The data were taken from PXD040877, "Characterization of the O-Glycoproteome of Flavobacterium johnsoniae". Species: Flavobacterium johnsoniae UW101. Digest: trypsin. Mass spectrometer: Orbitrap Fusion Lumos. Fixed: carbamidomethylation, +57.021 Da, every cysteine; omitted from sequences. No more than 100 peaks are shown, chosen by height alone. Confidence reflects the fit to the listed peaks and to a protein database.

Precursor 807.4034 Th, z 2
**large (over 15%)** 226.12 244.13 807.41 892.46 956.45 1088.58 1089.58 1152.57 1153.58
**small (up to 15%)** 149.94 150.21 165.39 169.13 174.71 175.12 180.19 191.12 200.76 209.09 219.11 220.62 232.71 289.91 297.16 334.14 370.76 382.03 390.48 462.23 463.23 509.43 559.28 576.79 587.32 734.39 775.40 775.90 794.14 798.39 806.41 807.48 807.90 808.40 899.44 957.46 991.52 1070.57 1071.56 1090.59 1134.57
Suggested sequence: FADKPVGTFSGGM[Oxidation]KR
Match confidence: confident
Molecular formula: C71H112N20O21S
Matched intensity: 72%
Neutral mass: 1612.792 Da
Stretches of unproven order: F1-A2, F9-K14
Peak annotations: y11-CH4SO (1088.58), y11-CH4SO M+1 (1089.58), y11 (1152.57), precursor++ (807.41), y9-CH4SO (892.46), y11 M+1 (1153.58), y9 (956.45), b3 (334.14), y1 (175.12), y10-CH4SO (991.52), precursor-CH4SO++ (775.40), precursor++ M+1 (807.90), y7 (798.39), b2 (219.11), precursor-CH4SO++ M+1 (775.90), a2 (191.12), y11++ (576.79), y6-CH4SO (587.32), b4 (462.23), precursor++ M+2 (808.40), y11-H2O (1134.57), b5 (559.28), y7-CH4SO (734.39), y11-CH4SO M+2 (1090.59), y9 M+1 (957.46), y8 (899.44)